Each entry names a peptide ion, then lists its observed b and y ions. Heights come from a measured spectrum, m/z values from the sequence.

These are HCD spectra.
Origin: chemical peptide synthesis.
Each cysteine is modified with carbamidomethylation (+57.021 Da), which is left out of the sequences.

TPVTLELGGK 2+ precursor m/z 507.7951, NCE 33
(147.113, 47) <y1>
(199.108, 35) <b2>
(204.134, 7) <y2>
(261.156, 24) <y3>
(298.176, 17) <b3>
(374.240, 19) <y4>
(457.271, 83) <y9²⁺>
(503.282, 18) <y5>
(616.366, 23) <y6>
(717.414, 100) <y7>
(816.483, 59) <y8>
(913.535, 11) <y9>

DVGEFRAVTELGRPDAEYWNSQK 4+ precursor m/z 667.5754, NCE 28
(147.113, 4) <y1>
(215.103, 13) <b2>
(272.124, 2) <b3>
(275.171, 1) <y2>
(437.725, 1) <b8²⁺>
(476.246, 1) <y4>
(662.326, 3) <y5>
(725.839, 4) <y12²⁺>
(756.378, 11) <y19³⁺>
(775.373, 3) <b7>
(782.381, 4) <y13²⁺>
(799.393, 4) <y20³⁺>
(818.400, 100) <y21³⁺>
(825.389, 1) <y6>
(846.902, 3) <y14²⁺>
(874.442, 2) <b8>
(897.426, 8) <y15²⁺>
(921.953, 2) <b17²⁺>
(1003.484, 1) <b18²⁺>

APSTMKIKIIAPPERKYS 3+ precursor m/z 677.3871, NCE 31
(106.050, 2) <y1>
(169.097, 18) <b2>
(256.129, 5) <b3>
(269.113, 2) <y2>
(357.177, 2) <b4>
(390.206, 6) <y6²⁺>
(429.249, 4) <b8²⁺>
(438.732, 88) <y7²⁺>
(474.251, 10) <y8²⁺>
(485.791, 14) <b9²⁺>
(488.217, 2) <b5>
(530.793, 3) <y9²⁺>
(542.333, 24) <b10²⁺>
(553.309, 3) <y4>
(577.852, 13) <b11²⁺>
(626.378, 3) <b12²⁺>
(729.396, 8) <b7>
(779.405, 35) <y6>
(837.492, 4) <y14²⁺>
(857.491, 6) <b8>
(876.457, 100) <y7>
(881.524, 3) <b16²⁺>
(888.016, 7) <y15²⁺>
(931.532, 13) <y16²⁺>
(947.495, 36) <y8>
(970.575, 9) <b9>
(980.058, 3) <y17²⁺>
(1060.579, 15) <y9>
(1083.659, 7) <b10>
(1154.697, 8) <b11>
(1173.663, 4) <y10>
(1301.758, 3) <y11>